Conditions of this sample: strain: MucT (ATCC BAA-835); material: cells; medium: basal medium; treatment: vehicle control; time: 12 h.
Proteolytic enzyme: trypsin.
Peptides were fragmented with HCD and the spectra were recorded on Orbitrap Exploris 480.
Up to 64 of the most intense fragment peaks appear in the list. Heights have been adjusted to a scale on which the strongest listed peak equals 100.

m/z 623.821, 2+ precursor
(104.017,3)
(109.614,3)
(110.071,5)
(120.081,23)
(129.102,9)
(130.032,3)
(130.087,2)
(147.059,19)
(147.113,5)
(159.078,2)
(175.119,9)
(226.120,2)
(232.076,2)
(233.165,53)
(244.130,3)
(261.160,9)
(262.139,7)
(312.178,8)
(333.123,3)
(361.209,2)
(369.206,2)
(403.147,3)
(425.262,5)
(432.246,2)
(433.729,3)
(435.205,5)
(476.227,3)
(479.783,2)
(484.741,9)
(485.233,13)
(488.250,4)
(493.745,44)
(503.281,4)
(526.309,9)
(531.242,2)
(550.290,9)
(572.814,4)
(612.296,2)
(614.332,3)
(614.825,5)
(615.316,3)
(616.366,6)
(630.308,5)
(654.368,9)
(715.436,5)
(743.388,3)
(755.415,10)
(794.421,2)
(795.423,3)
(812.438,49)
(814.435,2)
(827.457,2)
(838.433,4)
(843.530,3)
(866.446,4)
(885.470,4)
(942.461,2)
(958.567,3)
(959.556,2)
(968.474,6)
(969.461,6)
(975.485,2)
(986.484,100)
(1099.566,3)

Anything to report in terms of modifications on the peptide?
Yes, report propionamide on C3.

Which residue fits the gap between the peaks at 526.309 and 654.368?
The residue matching the gap of 128.059 is glutamine (Q), residue mass 128.059.

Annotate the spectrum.
110.07 [H immonium]; 120.08 [F immonium]; 159.08 [GT internal]; 175.12 [y1]; 232.08 [C[Propionamide]G internal]; 233.17 [a2]; 261.16 [b2]; 312.18 [y2]; 333.12 [C[Propionamide]GT internal]; 369.21 [y6-H2O^2+]; 425.26 [y3]; 435.21 [b3]; 484.74 [y8-H2O^2+]; 485.23 [y8-NH3^2+]; 493.75 [y8^2+]; 526.31 [y4]; 550.29 [y9^2+]; 654.37 [y5]; 755.42 [y6]; 794.42 [y7-H2O]; 812.44 [y7]; 968.47 [y8-H2O]; 969.46 [y8-NH3]; 986.48 [y8]; 1099.57 [y9]

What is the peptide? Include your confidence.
{"FIC[Propionamide]GTQTLHR": 0.90}

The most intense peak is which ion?
m/z: 986.484 | Ion: y8 | Description: the last 8 residues (CGTQTLHR), charge 1+

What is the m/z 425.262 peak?
The peak at m/z 425.262 is the ion y3, which here means the last 3 residues (LHR), charge 1+.

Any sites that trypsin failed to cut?
No site was missed.

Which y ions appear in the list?
y1, y2, y3, y4, y5, y6, y7, y8 and y9.